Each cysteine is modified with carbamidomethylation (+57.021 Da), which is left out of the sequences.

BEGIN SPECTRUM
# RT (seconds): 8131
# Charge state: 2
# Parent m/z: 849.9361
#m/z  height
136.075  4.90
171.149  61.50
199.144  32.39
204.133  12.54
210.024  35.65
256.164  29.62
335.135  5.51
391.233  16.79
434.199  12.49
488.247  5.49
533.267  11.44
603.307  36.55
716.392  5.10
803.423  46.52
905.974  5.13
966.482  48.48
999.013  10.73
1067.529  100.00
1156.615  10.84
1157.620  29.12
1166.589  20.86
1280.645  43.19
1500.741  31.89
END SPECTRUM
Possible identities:
1) VVGYNVTYSIGDQVGK 0.99
Mods: none
Formula: C76H119N19O25
Share of listed intensity explained: 82%
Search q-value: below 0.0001
Species: Pseudomonas putida
Precursor neutral mass: 1697.858 Da
Fragment matches: imm(Y) 136.08 | a2 171.15 | b2 199.14 | y2 204.13 | b3 256.16 | int. GYN 335.14 | int. VGYN 434.20 | b5 533.27 | y6 603.31 | y7 716.39 | y8 803.42 | y9 966.48 | y10 1067.53 | y11 1166.59 | y12 1280.65 | y14 1500.74

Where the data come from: Sample origin: Pseudomonas putida KT2440. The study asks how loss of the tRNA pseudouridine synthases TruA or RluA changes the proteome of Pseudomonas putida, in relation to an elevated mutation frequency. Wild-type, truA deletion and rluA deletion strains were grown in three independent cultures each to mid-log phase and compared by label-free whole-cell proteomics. Sample details: strain: PaW85 (KT2440 isogenic); material: whole cells; genotype: wild type; medium: M9 glucose + casamino acids; time: mid-log phase. The protease here was trypsin. The measurements were made on LTQ Orbitrap XL.